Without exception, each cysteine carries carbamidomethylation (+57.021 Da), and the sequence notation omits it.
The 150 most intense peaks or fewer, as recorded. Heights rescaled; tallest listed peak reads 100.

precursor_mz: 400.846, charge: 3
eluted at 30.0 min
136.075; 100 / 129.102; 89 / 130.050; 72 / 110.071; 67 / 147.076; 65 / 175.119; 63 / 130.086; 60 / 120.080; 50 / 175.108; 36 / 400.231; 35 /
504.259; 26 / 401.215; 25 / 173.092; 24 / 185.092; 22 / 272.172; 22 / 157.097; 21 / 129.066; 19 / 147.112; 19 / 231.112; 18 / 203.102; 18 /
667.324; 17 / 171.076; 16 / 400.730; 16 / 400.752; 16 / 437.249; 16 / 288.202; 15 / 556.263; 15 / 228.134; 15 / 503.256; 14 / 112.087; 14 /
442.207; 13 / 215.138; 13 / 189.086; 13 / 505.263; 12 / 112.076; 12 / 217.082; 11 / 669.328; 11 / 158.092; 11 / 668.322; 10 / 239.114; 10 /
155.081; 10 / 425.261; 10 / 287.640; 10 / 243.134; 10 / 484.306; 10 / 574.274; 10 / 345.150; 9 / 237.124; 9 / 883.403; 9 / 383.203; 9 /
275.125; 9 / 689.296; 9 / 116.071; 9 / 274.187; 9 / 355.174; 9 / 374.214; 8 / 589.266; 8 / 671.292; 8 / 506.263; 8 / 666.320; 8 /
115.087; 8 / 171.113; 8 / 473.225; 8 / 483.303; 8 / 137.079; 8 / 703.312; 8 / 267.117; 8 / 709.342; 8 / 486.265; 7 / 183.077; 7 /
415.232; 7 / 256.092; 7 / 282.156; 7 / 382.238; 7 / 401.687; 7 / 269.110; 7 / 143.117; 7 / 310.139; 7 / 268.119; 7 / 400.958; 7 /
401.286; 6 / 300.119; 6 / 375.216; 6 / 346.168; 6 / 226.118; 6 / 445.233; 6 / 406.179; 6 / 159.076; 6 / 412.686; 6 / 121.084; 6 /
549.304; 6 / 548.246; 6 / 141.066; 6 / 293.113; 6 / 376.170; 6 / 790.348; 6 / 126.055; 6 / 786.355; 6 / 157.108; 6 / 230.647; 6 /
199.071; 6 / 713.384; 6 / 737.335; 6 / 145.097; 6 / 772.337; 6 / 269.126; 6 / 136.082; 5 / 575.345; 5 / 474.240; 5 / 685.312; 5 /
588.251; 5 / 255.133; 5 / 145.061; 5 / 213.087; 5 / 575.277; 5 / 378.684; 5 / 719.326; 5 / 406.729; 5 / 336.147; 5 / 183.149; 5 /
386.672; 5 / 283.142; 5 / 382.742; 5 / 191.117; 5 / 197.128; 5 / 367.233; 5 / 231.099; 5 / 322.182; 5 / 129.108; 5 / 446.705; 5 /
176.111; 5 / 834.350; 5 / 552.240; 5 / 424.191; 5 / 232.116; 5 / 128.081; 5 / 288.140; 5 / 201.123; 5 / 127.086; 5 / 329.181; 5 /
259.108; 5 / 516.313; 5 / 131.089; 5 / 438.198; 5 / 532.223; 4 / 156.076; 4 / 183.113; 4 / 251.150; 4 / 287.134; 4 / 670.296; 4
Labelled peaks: none
First choice: no peptide assigned
Neutral mass: 1199.516 Da

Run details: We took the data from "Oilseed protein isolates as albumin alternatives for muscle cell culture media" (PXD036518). Experimental condition: organism: Brassica napus; material: rapeseed protein isolate; extract: alkaline extraction, acid precipitation, soluble at pH 7.2, ultrafiltration 3 kDa. Enzyme used for proteolysis: trypsin. Acquisition: HCD on Orbitrap Exploris 480.